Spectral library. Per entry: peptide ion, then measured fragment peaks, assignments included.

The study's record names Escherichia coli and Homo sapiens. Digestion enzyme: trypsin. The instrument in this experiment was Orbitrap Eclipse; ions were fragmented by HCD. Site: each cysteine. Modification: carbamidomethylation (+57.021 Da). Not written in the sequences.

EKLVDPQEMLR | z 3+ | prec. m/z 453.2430
101.071	12	immonium Q
102.055	13	a1
110.071	25	?
115.087	23	?
120.081	46	?
129.102	51	?
130.086	11	?
136.076	38	?
140.107	31	?
143.118	10	?
147.113	18	?
157.134	15	?
158.093	10	y1-NH3
159.092	9	?
173.129	14	?
175.119	62	y1
181.552	10	?
183.113	13	?
183.149	11	?
185.165	18	internal LV-CO
199.181	23	?
201.123	53	?
209.103	11	?
211.144	9	?
213.087	10	internal DP
213.160	9	internal LV
226.119	44	internal PQ
227.175	56	?
229.118	10	?
235.144	9	?
240.134	34	b2-H2O
258.145	11	b2
260.197	9	?
270.218	14	?
271.177	13	y2-NH3
288.203	23	y2
304.162	24	?
322.187	24	?
325.187	15	?
335.208	15	?
340.260	10	?
345.225	8	?
353.219	20	b3-H2O
355.161	11	internal PQE
371.229	17	b3
378.689	37	y6-NH3(2+)
387.203	24	y6(2+)
419.243	45	y3
458.309	10	?
470.298	10	b4
500.356	17	?
530.275	12	y4-H2O
548.286	100	y4
564.260	20	?
567.314	35	b5-H2O
585.324	23	b5
655.802	11	?
658.386	9	?
659.318	52	y5-NH3
663.418	27	?
676.344	27	y5
676.406	25	?
738.360	11	?
773.397	12	y6
Match probability: 99%

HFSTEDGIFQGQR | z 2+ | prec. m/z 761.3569
110.071	100	immonium H
120.080	14	immonium F
129.102	26	?
130.086	8	?
133.042	15	?
136.075	37	?
140.106	24	?
147.112	12	?
157.133	65	?
173.128	8	?
175.118	22	y1
181.551	50	?
185.127	40	?
209.102	9	?
225.097	32	?
235.118	21	?
237.122	14	?
257.138	61	a2
285.133	85	b2
298.211	22	?
306.155	6	?
324.143	14	?
331.233	9	?
360.197	9	y3
372.164	8	b3
381.211	12	?
499.285	21	?
518.270	19	?
562.732	9	?
635.320	13	y5
660.340	7	?
698.321	7	?
711.890	13	?
717.277	10	b6
742.865	8	?
743.371	10	?
744.343	8	?
746.386	8	?
751.870	26	?
752.350	25	p-H2O(2+)
805.425	51	y7
820.370	17	?
894.473	9	?
908.873	14	?
920.450	22	y8
957.397	27	?
964.424	42	?
992.915	7	?
993.418	19	?
995.522	11	?
1024.496	10	?
1025.495	17	?
1049.475	17	?
1049.958	9	?
1095.533	12	?
1096.535	20	?
1124.447	19	?
1150.540	22	y10
1219.568	10	y11-H2O
1237.568	94	y11
1295.655	7	?
1296.651	29	?
1383.680	24	?
1384.647	36	y12
Match probability: 99%

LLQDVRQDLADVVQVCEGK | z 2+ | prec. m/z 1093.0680
110.071	13	?
120.081	16	?
129.102	50	y1-H2O
136.075	13	?
140.107	21	?
147.112	29	y1
173.128	27	?
174.160	16	?
175.119	26	?
181.545	78	?
181.556	36	?
201.123	30	?
204.134	30	y2
228.134	23	internal VQ
248.160	17	?
315.166	27	y3-H2O
329.181	37	?
333.177	25	y3
387.271	12	?
476.252	16	?
493.208	88	y4
500.355	12	?
521.252	13	?
549.303	27	?
592.277	51	y5
595.281	29	?
634.336	54	b11(2+)
665.819	15	?
683.873	19	b12(2+)
703.409	16	?
709.333	23	?
720.333	18	y6
819.405	29	y7
858.436	16	y15(2+)
895.412	23	?
918.468	22	y8
938.581	15	?
968.520	30	b8
986.530	16	?
1010.438	47	?
1033.500	14	y9
1041.495	14	?
1067.623	29	?
1080.490	15	?
1081.598	18	b9
1084.054	15	p-H2O(2+)
1084.557	32	p-NH3(2+)
1109.510	36	?
1124.521	12	?
1152.639	18	b10
1251.742	38	?
1256.578	28	?
1267.665	100	b11
1366.735	41	b12
1379.802	53	?
1384.655	12	?
1437.805	20	a13
1465.804	73	b13
1492.872	22	?
1565.865	17	a14
1593.862	51	b14
1606.917	13	?
1664.934	28	a15
1692.935	34	b15
Match probability: 99%